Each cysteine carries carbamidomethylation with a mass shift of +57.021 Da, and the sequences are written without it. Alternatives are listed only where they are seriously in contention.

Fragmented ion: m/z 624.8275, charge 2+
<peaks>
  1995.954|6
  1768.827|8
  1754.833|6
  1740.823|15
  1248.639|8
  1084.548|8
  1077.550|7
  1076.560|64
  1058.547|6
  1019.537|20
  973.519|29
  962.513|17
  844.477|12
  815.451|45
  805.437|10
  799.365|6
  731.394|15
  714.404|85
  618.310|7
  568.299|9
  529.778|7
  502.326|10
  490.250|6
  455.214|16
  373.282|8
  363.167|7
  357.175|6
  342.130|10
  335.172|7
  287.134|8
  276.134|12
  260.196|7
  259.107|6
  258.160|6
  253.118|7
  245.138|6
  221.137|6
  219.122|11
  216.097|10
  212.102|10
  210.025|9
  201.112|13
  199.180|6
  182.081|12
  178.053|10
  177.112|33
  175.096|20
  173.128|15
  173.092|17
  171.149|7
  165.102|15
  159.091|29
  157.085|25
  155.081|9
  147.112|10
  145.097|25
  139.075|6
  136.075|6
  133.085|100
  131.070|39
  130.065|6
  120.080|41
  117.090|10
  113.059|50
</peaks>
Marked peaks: {"y_1+ +K": 147.112, "y_2+ +L": 260.196, "y_3+ +L": 373.282, "y_4+ +E": 502.326, "y_6+ +PD": 714.404, "y_7+ +T": 815.451, "y_8+ +F": 962.513, "y_9+ +G": 1019.537, "y_10+ +G": 1076.560, "b_2+ +AT": 173.092, "b_4+ +GG": 287.134, "y_10-H2O+": 1058.547, "y_10-H2O++": 529.778, "b_2-H2O+": 155.081, "b_3-H2O+": 212.102, "a_2+": 145.097, "precursor+": 1248.639, "int(TGG)": 216.097, "int(PDE)": 342.130, "int(TGGF)": 363.167, "int(PDEL)": 455.214, "int(PDELL)": 568.299, "immonium F": 120.080}
Best hit: ATGGFTPDELLK, 99%
Calculated mass: 1247.6398 Da
Matched intensity: 42%
Bonds covered: 9 of 11
Protein match: Ribosomal RNA processing protein 1 homolog A (Rrp1, P56183)
Residues whose order the peaks leave open: A1-T2, P7-D8

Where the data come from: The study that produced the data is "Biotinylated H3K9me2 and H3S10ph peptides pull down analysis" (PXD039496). The material is from Mus musculus. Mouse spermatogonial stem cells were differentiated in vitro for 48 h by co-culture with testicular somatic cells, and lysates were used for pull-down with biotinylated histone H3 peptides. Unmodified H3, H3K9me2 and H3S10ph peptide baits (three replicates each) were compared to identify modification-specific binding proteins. The sample: strain: EGFP-SSC cell line; material: spermatogonial stem cell lysate; time: 48 h differentiation co-culture; extract: biotin-streptavidin peptide pull-down, on-bead digest. Protease: trypsin. MS/MS acquired on Orbitrap Fusion Lumos. Charge deconvolution was applied to those fragments whose charge was readable.